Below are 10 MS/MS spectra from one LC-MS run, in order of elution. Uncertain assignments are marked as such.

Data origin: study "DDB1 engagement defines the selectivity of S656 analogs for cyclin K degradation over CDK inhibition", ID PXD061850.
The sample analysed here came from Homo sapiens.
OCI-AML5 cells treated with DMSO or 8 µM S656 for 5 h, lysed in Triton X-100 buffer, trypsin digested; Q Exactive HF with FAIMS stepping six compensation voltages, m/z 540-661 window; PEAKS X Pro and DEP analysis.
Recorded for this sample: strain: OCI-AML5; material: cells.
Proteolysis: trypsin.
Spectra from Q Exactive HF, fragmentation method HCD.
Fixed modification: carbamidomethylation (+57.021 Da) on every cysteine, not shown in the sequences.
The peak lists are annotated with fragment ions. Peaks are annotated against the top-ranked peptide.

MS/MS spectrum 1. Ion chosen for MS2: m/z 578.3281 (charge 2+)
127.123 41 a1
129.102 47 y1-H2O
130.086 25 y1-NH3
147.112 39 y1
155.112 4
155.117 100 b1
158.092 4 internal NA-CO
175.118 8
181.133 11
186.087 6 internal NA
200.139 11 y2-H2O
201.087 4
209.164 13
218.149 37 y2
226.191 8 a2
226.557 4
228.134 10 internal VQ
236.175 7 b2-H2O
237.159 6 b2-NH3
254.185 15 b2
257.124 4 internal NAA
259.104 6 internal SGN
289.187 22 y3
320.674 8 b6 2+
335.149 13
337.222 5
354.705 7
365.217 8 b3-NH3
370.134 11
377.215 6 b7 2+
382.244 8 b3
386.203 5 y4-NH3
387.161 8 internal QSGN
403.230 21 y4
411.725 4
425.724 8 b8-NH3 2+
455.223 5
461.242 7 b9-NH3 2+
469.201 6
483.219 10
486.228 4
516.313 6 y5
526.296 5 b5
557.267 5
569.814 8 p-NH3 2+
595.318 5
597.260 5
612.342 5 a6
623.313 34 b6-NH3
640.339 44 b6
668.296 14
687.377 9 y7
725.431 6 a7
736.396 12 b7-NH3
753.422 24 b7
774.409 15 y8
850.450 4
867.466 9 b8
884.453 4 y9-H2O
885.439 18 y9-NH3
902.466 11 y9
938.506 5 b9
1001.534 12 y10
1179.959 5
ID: (+26.02)-KVQSGNINAAK (0.90)

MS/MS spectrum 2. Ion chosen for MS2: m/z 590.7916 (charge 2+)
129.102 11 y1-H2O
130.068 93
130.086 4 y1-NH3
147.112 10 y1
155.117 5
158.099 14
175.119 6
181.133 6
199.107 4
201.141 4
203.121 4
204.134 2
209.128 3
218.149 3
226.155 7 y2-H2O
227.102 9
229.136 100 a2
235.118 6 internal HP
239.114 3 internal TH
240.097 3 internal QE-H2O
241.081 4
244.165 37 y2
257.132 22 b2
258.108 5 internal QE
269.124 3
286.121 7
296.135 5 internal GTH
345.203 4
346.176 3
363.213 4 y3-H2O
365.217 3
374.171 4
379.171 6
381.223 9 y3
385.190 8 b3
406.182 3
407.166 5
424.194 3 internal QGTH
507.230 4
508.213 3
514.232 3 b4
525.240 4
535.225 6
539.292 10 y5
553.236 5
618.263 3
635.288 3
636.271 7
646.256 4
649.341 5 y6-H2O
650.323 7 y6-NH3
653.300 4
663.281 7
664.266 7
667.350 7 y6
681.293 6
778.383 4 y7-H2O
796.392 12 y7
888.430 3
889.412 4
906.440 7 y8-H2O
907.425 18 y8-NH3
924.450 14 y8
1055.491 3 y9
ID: (+26.02)-VMQEQGTHPK (0.85)

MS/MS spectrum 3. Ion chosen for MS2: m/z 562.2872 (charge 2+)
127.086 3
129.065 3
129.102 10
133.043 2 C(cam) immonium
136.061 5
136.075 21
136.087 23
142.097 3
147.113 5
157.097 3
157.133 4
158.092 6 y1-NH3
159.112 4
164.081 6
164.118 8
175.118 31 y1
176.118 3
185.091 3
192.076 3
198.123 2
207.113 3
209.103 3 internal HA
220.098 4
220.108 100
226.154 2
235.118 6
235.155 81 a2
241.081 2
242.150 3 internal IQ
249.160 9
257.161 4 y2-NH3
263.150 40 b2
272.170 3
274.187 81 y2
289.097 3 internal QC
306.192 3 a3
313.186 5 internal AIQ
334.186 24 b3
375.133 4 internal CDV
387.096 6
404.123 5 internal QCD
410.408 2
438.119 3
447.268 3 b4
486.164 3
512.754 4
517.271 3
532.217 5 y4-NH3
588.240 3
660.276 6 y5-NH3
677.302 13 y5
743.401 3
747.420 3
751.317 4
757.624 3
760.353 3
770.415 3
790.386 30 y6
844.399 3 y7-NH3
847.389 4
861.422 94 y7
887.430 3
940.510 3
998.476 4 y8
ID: (+26.02)-VHAIQCDVR (0.85)

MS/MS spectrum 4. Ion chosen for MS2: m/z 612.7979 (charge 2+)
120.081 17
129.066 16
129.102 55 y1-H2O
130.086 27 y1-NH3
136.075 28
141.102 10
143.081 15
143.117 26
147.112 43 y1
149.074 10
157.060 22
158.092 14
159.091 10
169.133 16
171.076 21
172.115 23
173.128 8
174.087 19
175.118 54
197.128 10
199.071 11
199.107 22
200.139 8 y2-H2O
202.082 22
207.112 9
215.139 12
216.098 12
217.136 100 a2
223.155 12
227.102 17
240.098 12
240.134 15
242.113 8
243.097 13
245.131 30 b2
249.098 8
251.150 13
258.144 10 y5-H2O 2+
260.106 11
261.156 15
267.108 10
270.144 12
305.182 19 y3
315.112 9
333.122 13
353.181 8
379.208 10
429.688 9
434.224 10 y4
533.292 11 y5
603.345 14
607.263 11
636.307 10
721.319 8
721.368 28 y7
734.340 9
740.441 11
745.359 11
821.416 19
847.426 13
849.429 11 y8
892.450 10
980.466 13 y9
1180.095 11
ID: MLMQSTVESAK (0.90)

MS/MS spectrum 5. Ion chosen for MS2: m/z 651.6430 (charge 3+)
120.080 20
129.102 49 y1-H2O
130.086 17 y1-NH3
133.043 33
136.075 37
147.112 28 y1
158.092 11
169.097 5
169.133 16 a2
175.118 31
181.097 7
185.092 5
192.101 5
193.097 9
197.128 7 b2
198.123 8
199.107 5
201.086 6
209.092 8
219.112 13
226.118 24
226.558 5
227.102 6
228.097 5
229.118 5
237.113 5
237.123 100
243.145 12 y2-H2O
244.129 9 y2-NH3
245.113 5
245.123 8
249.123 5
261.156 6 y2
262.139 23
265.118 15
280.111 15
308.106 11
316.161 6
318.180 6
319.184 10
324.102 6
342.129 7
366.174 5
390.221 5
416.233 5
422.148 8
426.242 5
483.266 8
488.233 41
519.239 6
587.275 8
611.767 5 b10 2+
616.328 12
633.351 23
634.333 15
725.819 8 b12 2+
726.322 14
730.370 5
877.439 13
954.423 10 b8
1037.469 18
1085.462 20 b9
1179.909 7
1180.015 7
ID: (+26.02)-VANDRDQEMHIDLENK (0.35)

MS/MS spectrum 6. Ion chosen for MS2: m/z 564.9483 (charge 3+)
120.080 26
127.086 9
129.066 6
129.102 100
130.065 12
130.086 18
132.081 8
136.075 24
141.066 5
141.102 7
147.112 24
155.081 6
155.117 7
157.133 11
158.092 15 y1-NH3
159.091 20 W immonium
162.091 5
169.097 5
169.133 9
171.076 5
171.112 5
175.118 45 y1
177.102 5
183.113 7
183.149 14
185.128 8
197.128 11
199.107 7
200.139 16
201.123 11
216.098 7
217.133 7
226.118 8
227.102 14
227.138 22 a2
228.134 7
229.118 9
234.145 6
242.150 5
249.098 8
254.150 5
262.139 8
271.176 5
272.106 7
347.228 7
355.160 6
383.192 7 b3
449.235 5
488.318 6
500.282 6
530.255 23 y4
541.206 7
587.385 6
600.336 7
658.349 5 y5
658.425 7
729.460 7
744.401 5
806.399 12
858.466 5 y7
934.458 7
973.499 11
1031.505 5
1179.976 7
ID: (+26.02)-DIQHWESLKPEER (0.30)

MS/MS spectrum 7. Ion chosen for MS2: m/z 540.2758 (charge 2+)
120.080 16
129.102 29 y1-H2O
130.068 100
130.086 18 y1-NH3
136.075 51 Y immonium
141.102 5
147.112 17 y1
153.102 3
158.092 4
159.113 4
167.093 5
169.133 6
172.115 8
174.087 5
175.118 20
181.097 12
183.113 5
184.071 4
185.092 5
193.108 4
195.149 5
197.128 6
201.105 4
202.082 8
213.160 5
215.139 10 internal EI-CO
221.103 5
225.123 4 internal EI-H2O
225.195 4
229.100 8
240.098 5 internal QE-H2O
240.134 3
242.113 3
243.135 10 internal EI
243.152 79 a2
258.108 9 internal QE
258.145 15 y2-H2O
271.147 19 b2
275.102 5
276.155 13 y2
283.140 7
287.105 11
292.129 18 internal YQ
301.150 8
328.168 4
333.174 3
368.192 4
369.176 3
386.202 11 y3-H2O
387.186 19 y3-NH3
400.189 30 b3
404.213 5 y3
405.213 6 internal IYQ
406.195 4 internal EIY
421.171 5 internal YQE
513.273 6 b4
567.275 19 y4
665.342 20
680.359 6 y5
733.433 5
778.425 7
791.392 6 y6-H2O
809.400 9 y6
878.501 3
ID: (+26.02)-LMEIYQEK (0.90)

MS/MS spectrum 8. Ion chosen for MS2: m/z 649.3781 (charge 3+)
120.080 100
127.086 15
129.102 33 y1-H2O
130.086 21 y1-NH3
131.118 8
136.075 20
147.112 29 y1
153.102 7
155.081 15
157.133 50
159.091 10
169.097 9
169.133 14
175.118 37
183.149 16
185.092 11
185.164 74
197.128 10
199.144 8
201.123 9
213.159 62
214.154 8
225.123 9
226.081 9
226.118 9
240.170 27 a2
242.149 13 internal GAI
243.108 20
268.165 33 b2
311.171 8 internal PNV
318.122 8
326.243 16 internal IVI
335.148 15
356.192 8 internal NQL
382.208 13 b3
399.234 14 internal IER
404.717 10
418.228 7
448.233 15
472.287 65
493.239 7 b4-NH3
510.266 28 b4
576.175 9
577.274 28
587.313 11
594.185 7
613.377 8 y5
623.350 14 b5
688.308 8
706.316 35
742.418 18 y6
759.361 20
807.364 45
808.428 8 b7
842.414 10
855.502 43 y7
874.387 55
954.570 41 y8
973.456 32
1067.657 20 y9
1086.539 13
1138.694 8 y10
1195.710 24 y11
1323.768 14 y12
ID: (+26.02)-LQNQLQGAIVIERPNVK (0.75)

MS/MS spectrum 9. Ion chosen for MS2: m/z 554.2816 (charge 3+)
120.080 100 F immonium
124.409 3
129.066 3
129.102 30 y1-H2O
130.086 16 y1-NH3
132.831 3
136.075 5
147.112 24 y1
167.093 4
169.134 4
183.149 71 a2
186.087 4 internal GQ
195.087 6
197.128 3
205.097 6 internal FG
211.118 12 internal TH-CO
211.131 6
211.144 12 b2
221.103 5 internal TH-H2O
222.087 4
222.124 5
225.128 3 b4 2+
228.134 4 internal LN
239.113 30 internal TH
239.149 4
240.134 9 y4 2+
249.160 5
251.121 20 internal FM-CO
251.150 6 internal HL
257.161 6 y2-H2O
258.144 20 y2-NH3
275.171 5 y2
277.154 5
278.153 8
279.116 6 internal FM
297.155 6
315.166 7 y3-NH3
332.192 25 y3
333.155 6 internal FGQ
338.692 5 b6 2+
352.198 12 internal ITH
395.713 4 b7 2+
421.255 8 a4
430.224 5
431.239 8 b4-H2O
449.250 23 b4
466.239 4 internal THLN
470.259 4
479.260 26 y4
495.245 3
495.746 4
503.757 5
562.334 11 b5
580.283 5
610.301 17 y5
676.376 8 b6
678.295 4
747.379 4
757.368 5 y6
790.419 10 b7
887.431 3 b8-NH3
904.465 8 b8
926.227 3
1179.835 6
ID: (+26.02)-AITHLNNNFMFGQK (0.85)

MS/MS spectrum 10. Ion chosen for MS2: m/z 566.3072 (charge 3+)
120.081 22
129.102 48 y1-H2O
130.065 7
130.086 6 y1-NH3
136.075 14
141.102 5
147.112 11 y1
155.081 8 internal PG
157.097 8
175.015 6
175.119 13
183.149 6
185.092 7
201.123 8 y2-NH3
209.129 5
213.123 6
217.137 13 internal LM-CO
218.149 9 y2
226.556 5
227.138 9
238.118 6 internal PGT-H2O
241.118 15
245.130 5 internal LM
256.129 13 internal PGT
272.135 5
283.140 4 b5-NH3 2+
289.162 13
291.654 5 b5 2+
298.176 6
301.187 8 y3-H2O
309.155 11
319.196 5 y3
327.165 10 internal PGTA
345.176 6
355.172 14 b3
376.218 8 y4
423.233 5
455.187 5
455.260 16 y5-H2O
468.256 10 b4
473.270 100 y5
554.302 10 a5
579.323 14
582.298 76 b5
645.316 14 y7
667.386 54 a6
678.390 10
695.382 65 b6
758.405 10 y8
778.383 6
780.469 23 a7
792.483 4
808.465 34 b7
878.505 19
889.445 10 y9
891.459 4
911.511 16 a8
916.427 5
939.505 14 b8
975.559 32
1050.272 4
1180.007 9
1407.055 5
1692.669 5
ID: (+26.02)-RGDINLLMLGDPGTAK (0.85)